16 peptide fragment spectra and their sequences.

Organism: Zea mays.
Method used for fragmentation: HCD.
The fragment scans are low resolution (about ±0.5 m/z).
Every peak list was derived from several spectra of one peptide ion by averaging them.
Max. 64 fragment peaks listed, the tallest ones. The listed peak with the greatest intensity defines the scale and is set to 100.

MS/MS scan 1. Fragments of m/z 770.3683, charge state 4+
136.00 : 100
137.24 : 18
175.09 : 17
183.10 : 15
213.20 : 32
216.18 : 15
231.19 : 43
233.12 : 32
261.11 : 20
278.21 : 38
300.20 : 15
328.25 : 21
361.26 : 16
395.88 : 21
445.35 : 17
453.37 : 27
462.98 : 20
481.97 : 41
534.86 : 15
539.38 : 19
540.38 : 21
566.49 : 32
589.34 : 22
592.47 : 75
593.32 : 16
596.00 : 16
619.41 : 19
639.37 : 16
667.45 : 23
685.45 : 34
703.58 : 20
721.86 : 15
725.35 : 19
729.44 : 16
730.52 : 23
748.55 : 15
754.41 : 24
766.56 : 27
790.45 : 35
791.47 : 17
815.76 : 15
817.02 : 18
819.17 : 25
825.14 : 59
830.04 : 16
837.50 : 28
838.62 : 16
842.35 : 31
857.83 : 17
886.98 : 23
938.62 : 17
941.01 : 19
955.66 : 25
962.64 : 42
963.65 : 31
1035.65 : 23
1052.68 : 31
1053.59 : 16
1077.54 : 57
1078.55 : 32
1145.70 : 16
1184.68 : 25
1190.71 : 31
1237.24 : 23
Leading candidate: YNTEVPDSYEHLLLDVLDGDSHLFMR, probability 0.99
Molecular formula: C137H204N34O45S
Peaks accounted for: {"Y immonium": 136.00, "y1": 175.09, "b2-NH3": 261.11, "b2": 278.21, "b3-H2O": 361.26, "y6 2+": 395.88, "y3": 453.37, "y8 2+": 481.97, "y9 2+": 539.38, "y4": 566.49, "b5-H2O": 589.34, "y10 2+": 596.00, "y5-H2O": 685.45, "y5": 703.58, "y19 3+": 754.41, "y6": 790.45, "y6 13C": 791.47, "y21 3+": 825.14, "y16 2+": 941.01, "y8": 962.64, "y8 13C": 963.65, "y9": 1077.54, "y9 13C": 1078.55, "y10": 1190.71}

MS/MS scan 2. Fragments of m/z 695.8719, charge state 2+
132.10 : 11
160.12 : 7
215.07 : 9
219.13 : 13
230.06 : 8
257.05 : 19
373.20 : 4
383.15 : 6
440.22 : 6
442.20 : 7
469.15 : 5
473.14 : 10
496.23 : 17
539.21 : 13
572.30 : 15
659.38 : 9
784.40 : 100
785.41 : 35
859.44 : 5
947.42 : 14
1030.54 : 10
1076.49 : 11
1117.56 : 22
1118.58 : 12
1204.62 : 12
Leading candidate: WSSFVPDLVAAAK, probability 0.99
Molecular formula: C66H99N15O18
Peaks accounted for: {"b2-NH3": 257.05, "y6": 572.30, "y8": 784.40, "y8 13C": 785.41, "y10": 1030.54, "y11": 1117.56, "y11 13C": 1118.58, "y12": 1204.62}

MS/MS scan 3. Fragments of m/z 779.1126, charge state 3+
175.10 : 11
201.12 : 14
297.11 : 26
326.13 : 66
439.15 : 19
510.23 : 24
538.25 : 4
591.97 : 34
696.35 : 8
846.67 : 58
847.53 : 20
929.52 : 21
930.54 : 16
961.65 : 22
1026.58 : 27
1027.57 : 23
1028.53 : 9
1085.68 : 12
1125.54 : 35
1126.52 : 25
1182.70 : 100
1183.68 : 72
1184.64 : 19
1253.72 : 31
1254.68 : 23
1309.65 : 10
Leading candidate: VSQVTEPLDIAPGVTLLDALKR, probability 0.90
Molecular formula: C104H179N27O33
Peaks accounted for: {"y1": 175.10, "b3-H2O": 297.11, "y11 2+": 591.97, "y16 2+": 846.67, "y8": 929.52, "y18 2+": 961.65, "y10": 1085.68, "y11": 1182.70, "y11 13C": 1183.68, "y12": 1253.72, "y12 13C": 1254.68}

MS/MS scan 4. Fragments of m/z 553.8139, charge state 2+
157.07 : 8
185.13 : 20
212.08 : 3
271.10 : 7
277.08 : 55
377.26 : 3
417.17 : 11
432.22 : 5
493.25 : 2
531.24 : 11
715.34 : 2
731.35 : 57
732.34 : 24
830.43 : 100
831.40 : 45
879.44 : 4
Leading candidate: YIVLSDGALR, probability 0.90
Molecular formula: C50H83N13O15
Peaks accounted for: {"y1-H2O": 157.07, "y2-NH3": 271.10, "b2": 277.08, "y5": 531.24, "y7": 731.35, "y7 13C": 732.34, "y8": 830.43, "y8 13C": 831.40}

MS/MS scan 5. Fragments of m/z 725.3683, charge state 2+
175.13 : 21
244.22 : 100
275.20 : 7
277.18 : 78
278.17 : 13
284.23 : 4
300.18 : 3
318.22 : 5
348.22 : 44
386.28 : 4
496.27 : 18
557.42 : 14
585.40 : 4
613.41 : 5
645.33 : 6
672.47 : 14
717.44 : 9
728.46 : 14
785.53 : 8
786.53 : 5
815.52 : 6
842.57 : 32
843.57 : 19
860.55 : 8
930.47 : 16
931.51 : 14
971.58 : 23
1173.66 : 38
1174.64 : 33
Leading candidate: YIAMEGLDVVDPK, probability 0.99
Molecular formula: C65H104N14O21S
Peaks accounted for: {"y2": 244.22, "b2": 277.18, "b3": 348.22, "y5": 557.42, "y6": 672.47, "y7": 785.53, "y8": 842.57, "y8 13C": 843.57, "y9": 971.58, "y11": 1173.66, "y11 13C": 1174.64}

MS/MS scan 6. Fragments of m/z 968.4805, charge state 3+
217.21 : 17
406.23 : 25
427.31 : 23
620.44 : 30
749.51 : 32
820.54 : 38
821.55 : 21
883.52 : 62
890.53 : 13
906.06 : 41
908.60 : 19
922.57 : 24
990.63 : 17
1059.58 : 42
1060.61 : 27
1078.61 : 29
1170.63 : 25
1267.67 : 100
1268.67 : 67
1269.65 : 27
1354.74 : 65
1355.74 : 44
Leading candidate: VQHLAAEASTSPPFLSPSSLSSDSSVSSK, probability 0.90
Molecular formula: C124H199N33O47
Peaks accounted for: {"y2-NH3": 217.21, "b6": 620.44, "b7": 749.51, "b8": 820.54, "b8 13C": 821.55, "y9": 883.52, "b9-NH3": 890.53, "b10-H2O": 990.63, "y12": 1170.63, "y13": 1267.67, "y13 13C": 1268.67, "y14": 1354.74, "y14 13C": 1355.74}

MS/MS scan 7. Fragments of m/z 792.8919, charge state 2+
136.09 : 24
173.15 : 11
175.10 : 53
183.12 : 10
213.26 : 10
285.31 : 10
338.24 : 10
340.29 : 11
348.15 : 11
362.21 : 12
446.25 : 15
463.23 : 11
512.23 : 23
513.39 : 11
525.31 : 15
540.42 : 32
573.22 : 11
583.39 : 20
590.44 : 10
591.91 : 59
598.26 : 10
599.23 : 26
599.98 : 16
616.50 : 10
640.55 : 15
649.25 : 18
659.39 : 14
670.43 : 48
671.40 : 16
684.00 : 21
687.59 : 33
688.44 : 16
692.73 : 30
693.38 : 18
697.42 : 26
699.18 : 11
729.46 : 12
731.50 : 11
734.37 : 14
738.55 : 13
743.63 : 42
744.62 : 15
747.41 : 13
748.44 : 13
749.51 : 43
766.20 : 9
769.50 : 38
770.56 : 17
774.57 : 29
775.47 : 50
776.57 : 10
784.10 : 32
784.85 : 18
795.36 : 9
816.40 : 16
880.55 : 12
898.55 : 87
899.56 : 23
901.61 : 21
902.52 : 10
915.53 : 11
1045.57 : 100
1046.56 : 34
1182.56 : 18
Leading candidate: VTSDHFEVSHSALR, probability 0.99
Molecular formula: C68H105N21O23
Peaks accounted for: {"a2": 173.15, "y1": 175.10, "b2-H2O": 183.12, "y4": 446.25, "a5": 512.23, "b5": 540.42, "y5": 583.39, "y10 2+": 591.91, "a6": 659.39, "y6": 670.43, "y6 13C": 671.40, "y12 2+": 692.73, "y13 2+": 743.63, "y7": 769.50, "y7 13C": 770.56, "precursor-H2O 2+": 784.10, "b7": 816.40, "y8-H2O": 880.55, "y8": 898.55, "y8 13C": 899.56, "b8": 915.53, "y9": 1045.57, "y9 13C": 1046.56, "y10": 1182.56}

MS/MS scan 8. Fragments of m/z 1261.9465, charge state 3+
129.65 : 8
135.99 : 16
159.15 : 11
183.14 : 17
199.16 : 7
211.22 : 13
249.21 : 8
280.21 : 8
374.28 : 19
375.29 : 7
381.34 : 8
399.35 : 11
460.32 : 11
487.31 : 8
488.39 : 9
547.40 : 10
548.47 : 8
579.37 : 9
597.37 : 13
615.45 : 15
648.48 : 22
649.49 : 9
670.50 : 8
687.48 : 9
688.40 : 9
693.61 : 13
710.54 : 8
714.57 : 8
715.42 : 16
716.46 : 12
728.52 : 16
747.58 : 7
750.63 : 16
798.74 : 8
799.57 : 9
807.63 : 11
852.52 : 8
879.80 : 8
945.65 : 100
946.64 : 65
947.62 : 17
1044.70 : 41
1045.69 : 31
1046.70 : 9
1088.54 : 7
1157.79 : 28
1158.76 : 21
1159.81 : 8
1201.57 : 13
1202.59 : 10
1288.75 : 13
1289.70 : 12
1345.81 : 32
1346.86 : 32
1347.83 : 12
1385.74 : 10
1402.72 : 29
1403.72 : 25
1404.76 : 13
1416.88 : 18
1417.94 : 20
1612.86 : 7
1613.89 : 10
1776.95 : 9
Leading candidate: WFDEHPEFLSNPLYIGGDSYAGMIVPTVTSEIAK, probability 0.90
Molecular formula: C175H255N39O53S
Peaks accounted for: {"W immonium": 159.15, "y7 2+": 374.28, "y4": 460.32, "y5": 547.40, "y11 2+": 579.37, "y6": 648.48, "y6 13C": 649.49, "b5": 715.42, "y7": 747.58, "b12 2+": 750.63, "y9": 945.65, "y9 13C": 946.64, "y10": 1044.70, "y10 13C": 1045.69, "b8": 1088.54, "y11": 1157.79, "y11 13C": 1158.76, "b9": 1201.57, "b9 13C": 1202.59, "y12 or b10": 1288.75, "y13": 1345.81, "y13 13C": 1346.86, "b11-NH3": 1385.74, "b11": 1402.72, "b11 13C": 1403.72, "y14": 1416.88, "y14 13C": 1417.94, "b13": 1612.86}

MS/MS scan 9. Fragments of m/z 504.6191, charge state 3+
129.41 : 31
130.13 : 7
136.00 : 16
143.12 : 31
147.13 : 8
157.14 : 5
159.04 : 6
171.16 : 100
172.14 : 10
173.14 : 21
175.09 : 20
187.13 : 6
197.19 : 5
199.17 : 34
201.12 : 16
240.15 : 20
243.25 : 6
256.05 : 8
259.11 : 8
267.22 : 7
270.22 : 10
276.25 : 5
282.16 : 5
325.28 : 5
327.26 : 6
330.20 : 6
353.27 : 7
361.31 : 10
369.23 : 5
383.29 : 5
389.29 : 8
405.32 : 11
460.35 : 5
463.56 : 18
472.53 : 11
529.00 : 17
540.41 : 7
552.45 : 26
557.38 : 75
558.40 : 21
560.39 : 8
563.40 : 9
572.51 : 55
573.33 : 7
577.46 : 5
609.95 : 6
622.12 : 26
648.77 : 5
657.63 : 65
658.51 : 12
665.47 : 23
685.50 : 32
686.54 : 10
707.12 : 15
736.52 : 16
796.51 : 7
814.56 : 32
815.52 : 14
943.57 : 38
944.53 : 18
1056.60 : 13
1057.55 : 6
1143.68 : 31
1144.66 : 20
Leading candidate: VVAVSLEEKPVGER, probability 0.99
Molecular formula: C66H114N18O22
Peaks accounted for: {"y1-H2O": 157.14, "a2": 171.16, "y1": 175.09, "b2": 199.17, "b3": 270.22, "y3": 361.31, "b4": 369.23, "b8-H2O 2+": 405.32, "y4": 460.35, "y8-H2O 2+": 463.56, "y8 2+": 472.53, "y9 2+": 529.00, "y5-NH3": 540.41, "b6-NH3": 552.45, "y5": 557.38, "y5 13C": 558.40, "y10-H2O 2+": 563.40, "y10 2+": 572.51, "y11 2+": 622.12, "y12 2+": 657.63, "y6": 685.50, "y6 13C": 686.54, "y13 2+": 707.12, "y7-H2O": 796.51, "y7": 814.56, "y7 13C": 815.52, "y8": 943.57, "y8 13C": 944.53, "y9": 1056.60, "y9 13C": 1057.55, "y10": 1143.68, "y10 13C": 1144.66}

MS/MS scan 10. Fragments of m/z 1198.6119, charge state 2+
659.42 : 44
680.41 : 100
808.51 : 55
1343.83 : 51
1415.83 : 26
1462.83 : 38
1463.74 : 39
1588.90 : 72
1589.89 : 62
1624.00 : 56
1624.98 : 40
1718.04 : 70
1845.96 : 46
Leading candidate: VSGHGLEGASSAEQTLVNALTQAR, probability 0.90
Molecular formula: C99H166N32O37
Peaks accounted for: {"y6": 659.42, "b7": 680.41, "b9": 808.51, "y12": 1343.83, "y15": 1588.90, "y15 13C": 1589.89, "b17": 1624.00, "b17 13C": 1624.98, "y18": 1845.96}

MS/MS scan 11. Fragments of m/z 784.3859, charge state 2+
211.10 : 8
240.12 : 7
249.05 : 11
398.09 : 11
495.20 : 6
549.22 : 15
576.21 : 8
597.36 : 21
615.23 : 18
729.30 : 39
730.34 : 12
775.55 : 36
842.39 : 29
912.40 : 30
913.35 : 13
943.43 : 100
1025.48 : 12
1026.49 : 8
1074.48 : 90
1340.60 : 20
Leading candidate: VQEHMTLNSNPAAR, probability 0.90
Molecular formula: C64H106N22O22S
Peaks accounted for: {"b2-NH3": 211.10, "y6": 615.23, "y7": 729.30, "y7 13C": 730.34, "precursor-H2O 2+": 775.55, "y8": 842.39, "y9": 943.43, "y10": 1074.48, "y12": 1340.60}

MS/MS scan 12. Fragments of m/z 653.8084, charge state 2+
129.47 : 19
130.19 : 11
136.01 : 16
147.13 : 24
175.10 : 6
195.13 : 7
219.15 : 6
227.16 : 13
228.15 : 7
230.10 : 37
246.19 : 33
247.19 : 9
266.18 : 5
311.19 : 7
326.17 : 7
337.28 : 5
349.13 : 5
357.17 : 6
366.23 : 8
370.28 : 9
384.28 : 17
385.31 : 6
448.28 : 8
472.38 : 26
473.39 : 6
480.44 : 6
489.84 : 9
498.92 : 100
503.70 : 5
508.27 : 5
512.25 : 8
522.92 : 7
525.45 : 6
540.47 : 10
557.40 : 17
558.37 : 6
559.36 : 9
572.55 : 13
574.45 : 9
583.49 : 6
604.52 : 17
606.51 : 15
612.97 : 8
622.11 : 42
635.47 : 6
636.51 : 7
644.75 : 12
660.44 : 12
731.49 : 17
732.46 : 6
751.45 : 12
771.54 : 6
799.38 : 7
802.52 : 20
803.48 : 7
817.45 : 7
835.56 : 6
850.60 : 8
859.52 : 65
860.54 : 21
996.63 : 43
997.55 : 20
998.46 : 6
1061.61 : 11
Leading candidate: YM(+15.99)HGAATSPEVK, probability 0.99
Molecular formula: C56H87N15O19S
Peaks accounted for: {"y1-NH3": 130.19, "y1": 147.13, "y2": 246.19, "b2": 311.19, "y7 2+": 366.23, "b3": 448.28, "y4": 472.38, "y4 13C": 473.39, "y10-H2O 2+": 489.84, "y10 2+": 498.92, "y5": 559.36, "y11 2+": 572.55, "precursor-H2O 2+": 644.75, "y6": 660.44, "y7": 731.49, "y7 13C": 732.46, "y8": 802.52, "y8 13C": 803.48, "b8-H2O": 817.45, "b8": 835.56, "y9": 859.52, "y9 13C": 860.54, "y10": 996.63, "y10 13C": 997.55, "b10": 1061.61}

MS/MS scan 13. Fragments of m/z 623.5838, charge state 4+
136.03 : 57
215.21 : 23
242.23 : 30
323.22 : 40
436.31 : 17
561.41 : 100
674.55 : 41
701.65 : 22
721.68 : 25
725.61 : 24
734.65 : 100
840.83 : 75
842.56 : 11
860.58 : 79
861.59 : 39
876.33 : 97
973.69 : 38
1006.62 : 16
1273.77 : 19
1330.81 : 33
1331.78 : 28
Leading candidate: WTEPNLAVIHGHYLDALGPFLK, probability 0.90
Molecular formula: C119H175N29O30
Peaks accounted for: {"Y immonium": 136.03, "y2-H2O": 242.23, "y5": 561.41, "y6": 674.55, "y13-H2O 2+": 725.61, "y13 2+": 734.65, "y15 2+": 840.83, "y8-H2O": 842.56, "y8": 860.58, "y8 13C": 861.59, "y16 2+": 876.33, "y9": 973.69, "b9-H2O": 1006.62, "y11": 1273.77, "y12": 1330.81, "y12 13C": 1331.78}

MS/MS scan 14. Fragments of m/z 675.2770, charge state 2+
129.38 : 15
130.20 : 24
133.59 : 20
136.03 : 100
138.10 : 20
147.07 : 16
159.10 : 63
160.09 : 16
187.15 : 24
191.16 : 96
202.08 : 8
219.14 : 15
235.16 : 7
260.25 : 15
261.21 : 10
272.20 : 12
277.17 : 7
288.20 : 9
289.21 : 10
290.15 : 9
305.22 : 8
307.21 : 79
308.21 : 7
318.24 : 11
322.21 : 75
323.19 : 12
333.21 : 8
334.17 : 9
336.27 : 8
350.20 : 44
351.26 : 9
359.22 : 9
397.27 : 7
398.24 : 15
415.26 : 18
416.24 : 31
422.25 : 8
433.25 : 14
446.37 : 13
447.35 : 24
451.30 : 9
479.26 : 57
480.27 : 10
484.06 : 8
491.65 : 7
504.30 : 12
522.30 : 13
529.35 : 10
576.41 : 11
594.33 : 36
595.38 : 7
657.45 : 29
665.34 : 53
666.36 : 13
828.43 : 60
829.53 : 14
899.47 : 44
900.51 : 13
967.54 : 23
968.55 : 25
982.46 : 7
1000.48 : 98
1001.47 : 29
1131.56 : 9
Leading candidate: YWTAYADGDC(+57.02)K, probability 0.99
Molecular formula: C60H80N14O20S
Peaks accounted for: {"y1-NH3": 130.20, "y1": 147.07, "W immonium": 159.10, "y2-H2O": 289.21, "y2": 307.21, "a2": 322.21, "y6 2+ or b2-NH3": 333.21, "b2": 350.20, "b2 13C": 351.26, "y3": 422.25, "b3-H2O": 433.25, "b3": 451.30, "y4": 479.26, "y4 13C": 480.27, "y9-H2O 2+": 491.65, "b4-H2O": 504.30, "b4": 522.30, "y5": 594.33, "y5 13C": 595.38, "y6": 665.34, "y7": 828.43, "y7 13C": 829.53, "y8": 899.47, "y8 13C": 900.51, "y9-H2O": 982.46, "y9": 1000.48, "y9 13C": 1001.47}

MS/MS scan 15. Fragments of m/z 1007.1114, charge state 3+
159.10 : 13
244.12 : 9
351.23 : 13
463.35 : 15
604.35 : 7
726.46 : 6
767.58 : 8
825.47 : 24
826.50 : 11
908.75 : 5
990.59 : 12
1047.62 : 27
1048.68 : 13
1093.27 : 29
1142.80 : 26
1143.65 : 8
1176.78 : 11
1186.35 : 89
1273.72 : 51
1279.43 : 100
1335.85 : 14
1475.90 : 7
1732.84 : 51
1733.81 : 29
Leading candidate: YADIWSVDEAHPC(+57.02)MAPEGGESVADVASR, probability 0.90
Molecular formula: C128H191N35O46S2
Peaks accounted for: {"W immonium": 159.10, "b4": 463.35, "y10": 990.59, "y11": 1047.62, "y11 13C": 1048.68, "y21 2+": 1093.27, "y22 2+": 1142.80, "y12": 1176.78, "y23 2+": 1186.35, "y13": 1273.72, "y24 2+": 1279.43, "y25 2+": 1335.85, "y15": 1475.90, "y17": 1732.84, "y17 13C": 1733.81}

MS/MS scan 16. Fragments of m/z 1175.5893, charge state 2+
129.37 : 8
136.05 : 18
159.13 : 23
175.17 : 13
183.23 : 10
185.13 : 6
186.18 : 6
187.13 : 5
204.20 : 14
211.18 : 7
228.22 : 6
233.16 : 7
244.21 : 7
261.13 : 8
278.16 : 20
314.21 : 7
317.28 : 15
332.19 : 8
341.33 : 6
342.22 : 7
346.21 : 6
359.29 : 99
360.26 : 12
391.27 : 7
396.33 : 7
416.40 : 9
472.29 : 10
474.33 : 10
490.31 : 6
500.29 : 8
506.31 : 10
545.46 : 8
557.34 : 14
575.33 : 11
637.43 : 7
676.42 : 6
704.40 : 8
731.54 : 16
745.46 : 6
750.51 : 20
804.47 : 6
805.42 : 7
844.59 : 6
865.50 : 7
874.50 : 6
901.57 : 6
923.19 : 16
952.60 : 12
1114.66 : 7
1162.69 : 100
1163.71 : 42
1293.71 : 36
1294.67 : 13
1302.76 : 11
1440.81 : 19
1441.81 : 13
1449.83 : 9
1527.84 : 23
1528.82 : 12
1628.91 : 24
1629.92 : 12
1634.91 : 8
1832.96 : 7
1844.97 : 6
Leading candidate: YNLDPLGQFSDQQIWEVLGK, probability 0.99
Molecular formula: C108H160N26O33
Peaks accounted for: {"W immonium": 159.13, "y2-H2O": 186.18, "y2": 204.20, "b2-NH3": 261.13, "b2": 278.16, "y3": 317.28, "b3": 391.27, "y4": 416.40, "b4": 506.31, "y5": 545.46, "a5": 575.33, "y6": 731.54, "a7": 745.46, "y7": 844.59, "y15-H2O 2+": 865.50, "y15 2+": 874.50, "b8": 901.57, "y16 2+": 923.19, "y11": 1302.76, "y12": 1449.83, "y14": 1634.91, "y16": 1844.97}